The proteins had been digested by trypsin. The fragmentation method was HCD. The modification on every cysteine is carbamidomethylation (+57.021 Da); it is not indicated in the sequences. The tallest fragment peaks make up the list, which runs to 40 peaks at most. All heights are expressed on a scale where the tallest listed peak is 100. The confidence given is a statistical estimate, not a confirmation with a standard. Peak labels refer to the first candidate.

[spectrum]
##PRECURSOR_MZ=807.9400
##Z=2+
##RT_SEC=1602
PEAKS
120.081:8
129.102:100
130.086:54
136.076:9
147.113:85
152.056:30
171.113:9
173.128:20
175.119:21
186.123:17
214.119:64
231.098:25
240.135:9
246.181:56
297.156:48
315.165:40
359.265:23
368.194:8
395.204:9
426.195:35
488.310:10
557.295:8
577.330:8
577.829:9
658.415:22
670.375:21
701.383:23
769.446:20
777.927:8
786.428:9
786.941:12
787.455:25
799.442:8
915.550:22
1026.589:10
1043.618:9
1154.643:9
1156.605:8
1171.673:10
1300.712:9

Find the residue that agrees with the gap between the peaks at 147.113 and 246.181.
Delta = 99.068; match: valine (V) (residue mass 99.068).

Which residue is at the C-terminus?
Lysine (K).

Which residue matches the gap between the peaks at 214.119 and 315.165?
That is a gap of 101.046, so it matches threonine (T) (residue mass 101.048).

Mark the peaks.
y(1)	147.113
y(2)	246.181
y(3)	359.265
y(4)	488.310
y(6)	658.415
y(7)	787.455
y(8)	915.550
y(9)	1043.618
y(10)	1171.673
y(11)	1300.712
y(12)++	701.383
b(2)	214.119
b(3)	315.165
y(1)-H2O	129.102
y(1)-NH3	130.086
y(7)-H2O	769.446
y(9)-NH3	1026.589
y(10)-NH3	1154.643
y(10)-H2O++	577.330
y(10)-NH3++	577.829
b(3)-H2O	297.156
b(4)-H2O	426.195
a(2)	186.123
int GL	171.113
int TE	231.098

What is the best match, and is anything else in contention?
1. (+43.01)-GITEQQKEGLEIVK (0.99)

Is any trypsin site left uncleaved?
Missed after K7; count 1.